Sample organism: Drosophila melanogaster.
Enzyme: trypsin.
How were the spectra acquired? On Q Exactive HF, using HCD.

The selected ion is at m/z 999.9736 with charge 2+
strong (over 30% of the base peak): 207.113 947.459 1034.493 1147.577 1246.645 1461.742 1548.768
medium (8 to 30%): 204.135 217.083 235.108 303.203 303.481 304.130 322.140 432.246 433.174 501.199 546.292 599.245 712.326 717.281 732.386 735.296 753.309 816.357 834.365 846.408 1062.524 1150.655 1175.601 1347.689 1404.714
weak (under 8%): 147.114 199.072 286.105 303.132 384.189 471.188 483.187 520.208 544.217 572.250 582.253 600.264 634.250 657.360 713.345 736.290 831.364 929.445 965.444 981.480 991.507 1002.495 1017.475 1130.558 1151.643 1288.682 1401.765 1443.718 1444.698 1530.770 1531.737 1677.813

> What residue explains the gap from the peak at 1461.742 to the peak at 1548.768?
The observed gap, 87.026, agrees with the residue mass of serine (S), 87.032.

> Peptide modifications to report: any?
Negative.

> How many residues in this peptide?
Length: 19 residues.

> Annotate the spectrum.
147.11 (y1 +K) | 204.14 (y2 +G) | 303.20 (y3 +V) | 432.25 (y4 +E) | 546.29 (y5 +N) | 846.41 (y7 +NW) | 947.46 (y8 +T) | 1034.49 (y9 +S) | 1147.58 (y10 +L) | 1246.65 (y11 +V) | 1347.69 (y12 +T) | 1404.71 (y13 +G) | 1461.74 (y14 +G) | 1548.77 (y15 +S) | 1677.81 (y16 +E) | 235.11 (b2 +SF) | 322.14 (b3 +S) | 753.31 (b8) | 929.45 (y8-H2O) | 1017.48 (y9-NH3) | 1130.56 (y10-NH3) | 1443.72 (y14-H2O) | 1444.70 (y14-NH3) | 1530.77 (y15-H2O) | 1531.74 (y15-NH3) | 304.13 (b3-H2O) | 433.17 (b4-H2O) | 520.21 (b5-H2O) | 634.25 (b7-H2O) | 735.30 (b8-H2O) | 834.37 (b9-H2O) | 207.11 (a2) | 199.07 (int(SE-H2O)) | 217.08 (int(SE)) | 303.13 (int(STN)) | 544.22 (int(NWNE))

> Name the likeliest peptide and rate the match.
SFSESGGTVLSTNWNEVGK
Probability: 0.99
Runners-up: none close

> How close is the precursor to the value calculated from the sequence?
Against the calculated m/z of 999.9738, the error is -0.2 ppm.

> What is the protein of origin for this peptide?
RH27607p (Sgt1, Q8SY87), residues 142 to 160; number of other genes with the same peptide: 1.

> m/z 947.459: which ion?
The annotation at m/z 947.459 is y8, which stands for the last 8 residues (TNWNEVGK), charge 1+.

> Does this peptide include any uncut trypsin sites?
No missed cleavages.